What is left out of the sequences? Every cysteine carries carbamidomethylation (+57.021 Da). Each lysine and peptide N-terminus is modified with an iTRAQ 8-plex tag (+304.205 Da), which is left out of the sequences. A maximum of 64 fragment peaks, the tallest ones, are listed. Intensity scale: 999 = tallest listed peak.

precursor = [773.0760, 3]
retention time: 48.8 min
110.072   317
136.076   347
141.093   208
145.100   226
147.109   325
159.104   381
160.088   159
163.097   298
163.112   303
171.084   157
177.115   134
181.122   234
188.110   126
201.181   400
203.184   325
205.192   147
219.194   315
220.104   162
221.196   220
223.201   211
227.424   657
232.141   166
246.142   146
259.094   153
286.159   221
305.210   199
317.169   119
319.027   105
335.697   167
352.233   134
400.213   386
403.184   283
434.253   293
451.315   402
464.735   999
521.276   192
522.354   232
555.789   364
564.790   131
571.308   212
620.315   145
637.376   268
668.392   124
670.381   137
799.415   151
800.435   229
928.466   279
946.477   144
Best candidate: EHVEEISELFYDAK (very high)
Calculated mass: 2316.2099 Da
Precursor mass error: -1.6 ppm
Explained intensity: 47%
Bonds covered: 11 of 13
Source protein: RuvB-like helicase (RUVBL1, A0A452F921)
Protein positions: 428-441
Taxon: Capra hircus
Order taken from the database: E8-F10
Ions assigned:
110.072   317 "imm H"
136.076   347 "imm Y"
141.093   208 "unknown"
145.100   226 "unknown"
147.109   325 "unknown"
159.104   381 "unknown"
160.088   159 "unknown"
163.097   298 "unknown"
163.112   303 "unknown"
171.084   157 "unknown"
177.115   134 "unknown"
181.122   234 "unknown"
188.110   126 "unknown"
201.181   400 "unknown"
203.184   325 "unknown"
205.192   147 "unknown"
219.194   315 "unknown"
220.104   162 "unknown"
221.196   220 "unknown"
223.201   211 "unknown"
227.424   657 "unknown"
232.141   166 "unknown"
246.142   146 "unknown"
259.094   153 "unknown"
286.159   221 "b2++"
305.210   199 "whole tag"
317.169   119 "unknown"
319.027   105 "unknown"
335.697   167 "b3++"
352.233   134 "unknown"
400.213   386 "b4++"
403.184   283 "unknown"
434.253   293 "b1"
451.315   402 "y1"
464.735   999 "b5++"
521.276   192 "b6++"
522.354   232 "y2"
555.789   364 "b7-H2O++"
564.790   131 "b7++"
571.308   212 "b2"
620.315   145 "b8-H2O++"
637.376   268 "y3"
668.392   124 "unknown"
670.381   137 "b3"
799.415   151 "b4"
800.435   229 "y4"
928.466   279 "b5"
946.477   144 "unknown"

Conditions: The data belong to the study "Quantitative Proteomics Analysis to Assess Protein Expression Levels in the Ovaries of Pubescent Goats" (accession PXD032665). The analysed material came from Capra hircus. Sample details: strain: Anhui white goat; material: ovary; itraq mix: prepubertal and pubertal ovaries. Peptides were generated by digestion with trypsin. These spectra were measured on Q Exactive HF.